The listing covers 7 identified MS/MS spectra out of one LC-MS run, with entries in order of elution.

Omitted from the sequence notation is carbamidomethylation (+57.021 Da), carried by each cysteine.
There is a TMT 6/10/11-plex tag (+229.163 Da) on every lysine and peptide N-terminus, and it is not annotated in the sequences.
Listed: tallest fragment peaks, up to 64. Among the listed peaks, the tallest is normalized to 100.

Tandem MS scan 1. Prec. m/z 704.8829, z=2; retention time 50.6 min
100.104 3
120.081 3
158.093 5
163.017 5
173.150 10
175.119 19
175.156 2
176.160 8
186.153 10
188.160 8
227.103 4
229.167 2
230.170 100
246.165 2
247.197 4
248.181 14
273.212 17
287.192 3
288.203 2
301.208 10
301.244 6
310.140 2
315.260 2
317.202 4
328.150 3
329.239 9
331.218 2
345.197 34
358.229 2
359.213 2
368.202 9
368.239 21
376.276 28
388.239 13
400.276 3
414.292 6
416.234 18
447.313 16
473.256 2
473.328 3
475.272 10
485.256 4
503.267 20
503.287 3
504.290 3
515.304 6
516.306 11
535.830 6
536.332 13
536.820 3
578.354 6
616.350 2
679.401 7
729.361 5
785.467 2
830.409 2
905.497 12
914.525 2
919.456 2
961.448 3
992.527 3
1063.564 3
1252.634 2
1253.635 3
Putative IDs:
#1 DASPETMAK via the M+1 peak, 99%
Mods: only the fixed ones
Residues whose order the peaks leave open: P4-E5
Peak labels: 230.170 (intact tag), 310.140 (PET-H2O internal), 317.202 (a1+), 328.150 (PET internal), 345.197 (b1+), 376.276 (y1+), 388.239 (a2+), 416.234 (b2+), 447.313 (y2+), 475.272 (a3+), 485.256 (b3-H2O+), 503.267 (b3+), 578.354 (y3+), 679.401 (y4+), 729.361 (b5+), 830.409 (b6+), 905.497 (y6+), 961.448 (b7+), 992.527 (y7+), 1063.564 (y8+)

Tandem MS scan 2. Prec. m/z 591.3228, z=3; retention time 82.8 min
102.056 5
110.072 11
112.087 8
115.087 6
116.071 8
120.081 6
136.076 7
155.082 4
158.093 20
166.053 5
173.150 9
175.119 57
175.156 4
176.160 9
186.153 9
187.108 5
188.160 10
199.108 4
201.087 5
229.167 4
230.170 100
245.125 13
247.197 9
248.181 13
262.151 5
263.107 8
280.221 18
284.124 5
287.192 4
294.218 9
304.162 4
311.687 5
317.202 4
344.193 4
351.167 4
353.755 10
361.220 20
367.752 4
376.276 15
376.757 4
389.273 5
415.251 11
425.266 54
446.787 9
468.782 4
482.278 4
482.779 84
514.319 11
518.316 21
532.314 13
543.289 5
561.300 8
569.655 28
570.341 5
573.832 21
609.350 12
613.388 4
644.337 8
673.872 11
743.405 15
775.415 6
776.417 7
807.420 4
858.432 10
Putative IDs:
#1 KFDDVM(ox)AEVSR via the M+1 peak, 99%
Mods: oxidation on M6
Residues whose order the peaks leave open: A7-E8
Peak labels: 102.056 (imm. E), 112.087 (imm. R-NH3), 120.081 (imm. F), 158.093 (y1-NH3+), 175.119 (y1+), 230.170 (intact tag), 245.125 (y2-NH3+), 262.151 (y2+), 294.218 (b1++), 344.193 (y3-NH3+), 361.220 (y3+), 367.752 (b2++), 425.266 (b3++), 482.779 (b4++), 532.314 (b5++), 543.289 (y5-H2O+), 561.300 (y5+), 569.655 (precursor-CH4SO+++), 644.337 (y6-CH4SO+), 743.405 (y7-CH4SO+), 858.432 (y8-CH4SO+)

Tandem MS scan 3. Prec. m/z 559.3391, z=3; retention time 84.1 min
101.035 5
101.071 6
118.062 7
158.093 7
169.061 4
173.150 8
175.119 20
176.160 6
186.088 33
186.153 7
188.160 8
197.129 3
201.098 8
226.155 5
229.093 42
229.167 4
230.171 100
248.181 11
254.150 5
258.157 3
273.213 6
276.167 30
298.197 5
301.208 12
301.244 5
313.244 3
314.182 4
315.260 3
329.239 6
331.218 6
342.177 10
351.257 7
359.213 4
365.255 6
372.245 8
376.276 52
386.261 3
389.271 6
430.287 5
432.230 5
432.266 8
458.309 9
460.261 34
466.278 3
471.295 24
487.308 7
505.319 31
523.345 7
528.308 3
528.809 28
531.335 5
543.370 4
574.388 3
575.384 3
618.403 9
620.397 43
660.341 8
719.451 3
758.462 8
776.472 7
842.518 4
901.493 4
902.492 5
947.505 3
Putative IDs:
#1 AAKPDDPFK, 99%
Mods: only the fixed ones
Residues whose order the peaks leave open: P4-D5
Peak labels: 230.171 (intact tag), 273.213 (a1+), 301.208 (b1+), 359.213 (y4-H2O++), 365.255 (b3++), 372.245 (b2+), 376.276 (y1+), 471.295 (b5++), 523.345 (y2+), 528.809 (b6++), 620.397 (y3+), 947.505 (y6+)

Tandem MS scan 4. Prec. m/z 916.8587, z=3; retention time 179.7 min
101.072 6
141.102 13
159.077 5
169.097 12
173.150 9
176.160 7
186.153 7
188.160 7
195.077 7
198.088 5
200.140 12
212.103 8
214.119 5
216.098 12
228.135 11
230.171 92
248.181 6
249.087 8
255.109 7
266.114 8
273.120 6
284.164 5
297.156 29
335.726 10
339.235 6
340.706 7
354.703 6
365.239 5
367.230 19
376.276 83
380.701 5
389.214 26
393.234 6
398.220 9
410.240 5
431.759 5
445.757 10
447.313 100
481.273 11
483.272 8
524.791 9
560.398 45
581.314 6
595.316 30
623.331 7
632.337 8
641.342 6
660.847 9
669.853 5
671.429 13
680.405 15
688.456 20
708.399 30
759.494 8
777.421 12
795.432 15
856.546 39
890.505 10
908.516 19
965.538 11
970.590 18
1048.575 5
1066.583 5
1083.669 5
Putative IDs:
#1 HNNISLGTNTGVNLLNPAQLAK via the M+1 peak, 98%
Mods: only the fixed ones
Residues whose order the peaks leave open: N9-T10, V12-L14
Peak labels: 101.072 (imm. Q), 141.102 (PA-CO internal), 159.077 (GT internal), 169.097 (PA internal), 198.088 (TN-H2O internal), 200.140 (NI-CO internal), 212.103 (NP internal), 214.119 (VN internal), 216.098 (TN internal), 228.135 (NI internal), 230.171 (intact tag), 255.109 (GTN-H2O internal), 273.120 (GTN internal), 297.156 (PAQ internal), 339.235 (a1+), 354.703 (b4++), 367.230 (b1+), 376.276 (y1+), 389.214 (b5-H2O++), 398.220 (b5++), 410.240 (PAQL internal), 445.757 (b6-H2O++), 447.313 (y2+), 481.273 (b2+), 483.272 (b7++), 524.791 (b8-H2O++), 560.398 (y3+), 595.316 (b3+), 632.337 (b10-H2O++), 641.342 (b10++), 660.847 (b11-H2O++), 669.853 (b11++), 671.429 (y4-NH3+), 680.405 (a4+), 688.456 (y4+), 708.399 (b4+), 759.494 (y5+), 777.421 (b5-H2O+), 795.432 (b5+), 856.546 (y6+), 890.505 (b6-H2O+), 908.516 (b6+), 965.538 (b7+), 970.590 (y7+), 1048.575 (b8-H2O+), 1066.583 (b8+), 1083.669 (y8+)

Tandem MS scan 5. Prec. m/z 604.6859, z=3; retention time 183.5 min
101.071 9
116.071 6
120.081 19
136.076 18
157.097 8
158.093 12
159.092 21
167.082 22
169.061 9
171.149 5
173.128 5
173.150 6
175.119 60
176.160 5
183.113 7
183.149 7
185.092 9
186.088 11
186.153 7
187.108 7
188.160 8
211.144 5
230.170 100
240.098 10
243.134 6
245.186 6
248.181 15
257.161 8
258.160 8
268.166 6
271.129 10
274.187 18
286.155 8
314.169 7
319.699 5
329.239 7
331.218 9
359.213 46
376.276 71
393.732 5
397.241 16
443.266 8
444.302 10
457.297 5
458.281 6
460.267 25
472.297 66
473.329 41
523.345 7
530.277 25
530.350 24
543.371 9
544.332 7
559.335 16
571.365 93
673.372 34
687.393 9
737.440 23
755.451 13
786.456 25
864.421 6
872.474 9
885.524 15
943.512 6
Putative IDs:
#1 ELVPSLAGQQVWVR via the M+1 peak, 99%
Mods: only the fixed ones
Residues whose order the peaks leave open: P4-S5, G8-Q9
Peak labels: 101.071 (imm. Q), 157.097 (PS-CO internal), 158.093 (y1-NH3+), 159.092 (imm. W), 167.082 (PS-H2O internal), 175.119 (y1+), 185.092 (PS internal), 186.088 (GQ internal), 230.170 (intact tag), 257.161 (y2-NH3+), 258.160 (VW-CO internal), 274.187 (y2+), 286.155 (VW internal), 331.218 (a1+), 359.213 (b1+), 444.302 (a2+), 460.267 (y3+), 472.297 (b2+), 543.371 (a3+), 559.335 (y4+), 571.365 (b3+), 687.393 (y5+), 737.440 (b5-H2O+), 755.451 (b5+), 872.474 (y7+), 943.512 (y8+)

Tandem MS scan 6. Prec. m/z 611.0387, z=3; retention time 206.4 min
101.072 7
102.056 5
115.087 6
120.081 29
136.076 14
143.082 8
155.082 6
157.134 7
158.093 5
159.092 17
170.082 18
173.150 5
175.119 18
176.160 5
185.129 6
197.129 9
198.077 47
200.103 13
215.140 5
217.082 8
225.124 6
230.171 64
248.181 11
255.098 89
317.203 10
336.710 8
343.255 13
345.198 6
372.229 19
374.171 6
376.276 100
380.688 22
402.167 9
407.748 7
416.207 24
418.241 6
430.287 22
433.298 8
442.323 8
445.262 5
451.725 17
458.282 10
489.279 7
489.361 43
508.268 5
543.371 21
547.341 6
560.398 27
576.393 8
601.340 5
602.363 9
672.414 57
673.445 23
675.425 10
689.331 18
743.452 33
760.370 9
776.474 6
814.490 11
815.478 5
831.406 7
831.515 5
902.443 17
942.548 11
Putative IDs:
#1 SLLEAAQLTDALK, 99%
Mods: only the fixed ones
Residues whose order the peaks leave open: none
Peak labels: 101.072 (imm. Q), 102.056 (imm. E), 230.171 (intact tag), 317.203 (b1+), 376.276 (y1+), 430.287 (b2+), 489.361 (y2+), 543.371 (b3+), 560.398 (y3+), 672.414 (b4+), 675.425 (y4+), 743.452 (b5+), 776.474 (y5+), 814.490 (b6+), 942.548 (b7+)

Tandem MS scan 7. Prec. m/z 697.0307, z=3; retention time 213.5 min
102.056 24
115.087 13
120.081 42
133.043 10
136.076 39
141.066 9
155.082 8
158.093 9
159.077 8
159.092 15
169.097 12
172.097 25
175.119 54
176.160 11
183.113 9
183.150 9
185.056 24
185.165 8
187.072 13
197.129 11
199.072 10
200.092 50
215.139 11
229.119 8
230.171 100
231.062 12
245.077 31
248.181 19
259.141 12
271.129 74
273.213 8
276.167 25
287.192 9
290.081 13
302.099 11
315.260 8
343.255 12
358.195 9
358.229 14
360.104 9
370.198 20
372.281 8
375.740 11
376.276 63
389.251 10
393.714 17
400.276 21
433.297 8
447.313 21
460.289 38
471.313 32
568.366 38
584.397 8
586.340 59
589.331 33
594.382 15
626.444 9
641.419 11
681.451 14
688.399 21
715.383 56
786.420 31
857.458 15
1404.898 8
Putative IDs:
#1 GLADEAAADDELVEALTR via the M+1 peak, 99%
Mods: only the fixed ones
Residues whose order the peaks leave open: A8-L12
Peak labels: 102.056 (imm. E), 158.093 (y1-NH3+), 175.119 (y1+), 230.171 (intact tag), 259.141 (y2-NH3+), 276.167 (y2+), 287.192 (b1+), 302.099 (ADD internal), 360.104 (DDE internal), 372.281 (a2+), 389.251 (y3+), 400.276 (b2+), 460.289 (y4+), 471.313 (b3+), 586.340 (b4+), 589.331 (y5+), 688.399 (y6+), 715.383 (b5+), 786.420 (b6+), 857.458 (b7+)

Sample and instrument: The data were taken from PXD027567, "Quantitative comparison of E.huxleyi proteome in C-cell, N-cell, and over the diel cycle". Sample species: Emiliania huxleyi. The proteins had been digested by trypsin. Spectra were acquired by HCD fragmentation; the instrument was Q Exactive HF.